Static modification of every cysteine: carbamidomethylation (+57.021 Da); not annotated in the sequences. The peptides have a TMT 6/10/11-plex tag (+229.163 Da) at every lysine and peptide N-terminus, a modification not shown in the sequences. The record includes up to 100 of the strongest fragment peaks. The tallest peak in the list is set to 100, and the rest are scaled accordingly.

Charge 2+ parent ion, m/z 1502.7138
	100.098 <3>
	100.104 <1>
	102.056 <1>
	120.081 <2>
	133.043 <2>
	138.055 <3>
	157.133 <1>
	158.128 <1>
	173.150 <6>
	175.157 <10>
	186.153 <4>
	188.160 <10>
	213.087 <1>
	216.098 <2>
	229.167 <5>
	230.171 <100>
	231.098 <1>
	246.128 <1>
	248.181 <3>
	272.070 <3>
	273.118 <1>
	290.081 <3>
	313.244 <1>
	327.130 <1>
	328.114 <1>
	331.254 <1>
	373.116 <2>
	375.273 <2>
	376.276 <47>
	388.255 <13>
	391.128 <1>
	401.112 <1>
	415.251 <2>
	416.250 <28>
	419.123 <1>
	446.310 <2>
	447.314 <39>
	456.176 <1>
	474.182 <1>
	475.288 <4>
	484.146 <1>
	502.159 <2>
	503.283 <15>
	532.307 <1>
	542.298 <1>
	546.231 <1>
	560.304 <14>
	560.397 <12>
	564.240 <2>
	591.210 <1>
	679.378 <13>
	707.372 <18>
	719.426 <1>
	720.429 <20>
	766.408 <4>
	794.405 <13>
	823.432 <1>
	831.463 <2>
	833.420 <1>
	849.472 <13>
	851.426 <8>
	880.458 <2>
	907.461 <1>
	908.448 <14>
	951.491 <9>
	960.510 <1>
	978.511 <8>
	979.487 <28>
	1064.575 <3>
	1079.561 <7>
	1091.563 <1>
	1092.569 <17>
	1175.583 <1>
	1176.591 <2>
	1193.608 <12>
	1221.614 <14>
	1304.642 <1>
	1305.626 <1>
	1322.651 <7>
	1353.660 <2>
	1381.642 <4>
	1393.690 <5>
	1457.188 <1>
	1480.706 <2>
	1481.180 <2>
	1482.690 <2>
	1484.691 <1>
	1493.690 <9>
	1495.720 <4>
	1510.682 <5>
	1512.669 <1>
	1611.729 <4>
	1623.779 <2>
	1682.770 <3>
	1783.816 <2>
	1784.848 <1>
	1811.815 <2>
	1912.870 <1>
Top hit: WSGFSGGAIECETAENTEECIAK (confidence 0.99)
Modified residues: only the fixed ones | Formula: C122[13C]8H200N30[15N]2O45S2 | Calculated mass: 3003.3996 Da | Matched intensity: 85% | Bond coverage: 22 of 22 | Protein's organism: Bos taurus
Fragment assignments: whole tag (230.171) | y1 (376.276) | y2 (447.314) | b8 (979.487) | b1 (416.250) | y4 (720.429) | b4 (707.372) | b9 (1092.569) | b2 (503.283) | b3 (560.304) | b10 (1221.614) | b7 (908.448) | y5 (849.472) | a4 (679.378) | b5 (794.405) | a1 (388.255) | y8 (1193.608) | y3 (560.397) | a8 (951.491) | b6 (851.426) | y6 (978.511) | y7 (1079.561) | y9 (1322.651) | y10 (1393.690) | b12 (1510.682) | a2 (475.288) | a5 (766.408) | b11 (1381.642) | b13 (1611.729) | a9 (1064.575) | int. EC (290.081) | b14 (1682.770) | int. EC-H2O (272.070) | y13 (1783.816) | y5-H2O (831.463) | Imm-C(cam) (133.043) | int. NT (216.098) | a7 (880.458) | a12 (1482.690) | y12 (1623.779) | int. CET-H2O (373.116) | b15 (1811.815) | Imm-F (120.081) | y6-H2O (960.510) | int. CET (391.128) | int. ECE-H2O (401.112) | int. ECE (419.123) | a6 (823.432) | Imm-E (102.056) | a3 (532.307) | y9-H2O (1304.642) | b6-H2O (833.420) | int. SGGA (273.118) | int. ET (231.098) | b3-H2O (542.298) | int. ENTE (474.182) | y9-NH3 (1305.626) | int. ET-H2O (213.087)

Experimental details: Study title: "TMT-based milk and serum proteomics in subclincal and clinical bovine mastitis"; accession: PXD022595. Species: Bos taurus. Naturally occurring bovine mastitis was studied by quantifying milk and serum proteome changes in healthy cows, cows with subclinical mastitis and cows with clinical mastitis. Samples from individual cows were TMT sixplex labelled together with a pooled internal standard and analysed by shotgun LC-MS/MS; these runs are the serum sets. Sample conditions: material: serum. The peptides come from proteins digested with trypsin. MS used: Q Exactive.